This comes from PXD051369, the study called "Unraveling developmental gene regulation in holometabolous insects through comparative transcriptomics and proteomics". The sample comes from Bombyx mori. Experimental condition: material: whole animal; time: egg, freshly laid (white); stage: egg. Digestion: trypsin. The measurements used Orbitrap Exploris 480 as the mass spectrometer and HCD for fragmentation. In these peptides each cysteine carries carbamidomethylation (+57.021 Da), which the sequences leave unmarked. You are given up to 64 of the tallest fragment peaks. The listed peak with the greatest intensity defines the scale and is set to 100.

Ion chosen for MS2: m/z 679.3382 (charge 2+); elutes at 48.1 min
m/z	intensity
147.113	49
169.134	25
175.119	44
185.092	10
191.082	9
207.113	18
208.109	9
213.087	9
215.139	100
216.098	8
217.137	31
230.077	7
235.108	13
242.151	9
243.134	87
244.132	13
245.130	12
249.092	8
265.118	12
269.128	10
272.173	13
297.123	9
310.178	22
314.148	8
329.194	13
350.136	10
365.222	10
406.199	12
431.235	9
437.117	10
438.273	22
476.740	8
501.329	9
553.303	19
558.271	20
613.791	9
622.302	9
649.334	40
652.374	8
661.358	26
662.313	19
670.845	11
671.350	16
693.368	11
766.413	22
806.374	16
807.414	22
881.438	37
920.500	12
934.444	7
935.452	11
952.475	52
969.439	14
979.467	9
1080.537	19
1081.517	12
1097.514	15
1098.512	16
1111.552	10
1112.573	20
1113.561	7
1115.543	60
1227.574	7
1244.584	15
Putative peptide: LEYADNVDKYK - 0.99
Chemical formula: C61H92N14O21 | Error: +4.2 ppm | Explained intensity: 52% | Bond coverage: 10 of 10 | From protein: RNA transcription, translation and transport factor protein (A0A8R1WPY2) | Residues: 93-103 | Measured neutral mass: 1356.662 Da | Stretches of unproven order: none
Labelled peaks:
* 215.139 = a2
* 243.134 = b2
* 1115.543 = y9
* 952.475 = y8
* 147.113 = y1
* 881.438 = y7
* 438.273 = y3
* 766.413 = y6
* 310.178 = y2
* 558.271 = y9²⁺
* 553.303 = y4
* 207.113 = YA-CO internal
* 1098.512 = y9-NH3
* 1244.584 = y10
* 244.132 = DK internal
* 235.108 = YA internal
* 406.199 = b3
* 935.452 = y8-NH3
* 350.136 = YAD internal
* 613.791 = y10-H2O²⁺
* 476.740 = y8²⁺
* 652.374 = y5
* 230.077 = DN internal